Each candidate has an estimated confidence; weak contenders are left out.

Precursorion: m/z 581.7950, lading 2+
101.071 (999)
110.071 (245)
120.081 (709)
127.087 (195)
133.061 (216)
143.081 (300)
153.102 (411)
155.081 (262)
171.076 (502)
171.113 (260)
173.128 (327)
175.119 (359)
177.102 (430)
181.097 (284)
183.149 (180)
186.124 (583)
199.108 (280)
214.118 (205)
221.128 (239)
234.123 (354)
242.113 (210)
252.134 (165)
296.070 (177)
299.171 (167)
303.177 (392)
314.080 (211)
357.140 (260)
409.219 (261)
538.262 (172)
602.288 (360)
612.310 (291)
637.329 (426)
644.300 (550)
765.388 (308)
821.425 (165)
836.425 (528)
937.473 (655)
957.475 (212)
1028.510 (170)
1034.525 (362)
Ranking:
1) (cam)-APTAQVESFR	85%
Modifications: carbamidomethylation on the N-terminus
Matched intensity: 37%
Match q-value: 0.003
Measured neutral mass: 1161.575 Da
Residues the ladder does not order: S8-F9
Peak annotations:
* 101.07 = a1
* 120.08 = immonium F
* 175.12 = y1
* 299.17 = a3
* 409.22 = y3
* 538.26 = y4
* 637.33 = y5
* 765.39 = y6
* 836.43 = y7
* 937.47 = y8
* 1034.53 = y9

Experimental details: Species in the dataset: Homo sapiens and Mus musculus. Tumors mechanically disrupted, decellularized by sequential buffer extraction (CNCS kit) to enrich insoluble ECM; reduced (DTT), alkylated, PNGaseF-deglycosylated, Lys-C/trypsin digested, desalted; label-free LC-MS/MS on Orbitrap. Sample details: strain: HEp3; material: tumor xenograft; health: head and neck squamous cell carcinoma; tumor state: proliferative; extract: decellularized ECM-enriched insoluble fraction. Enzymatic digestion was performed using trypsin. Which instrument? LTQ Orbitrap Velos.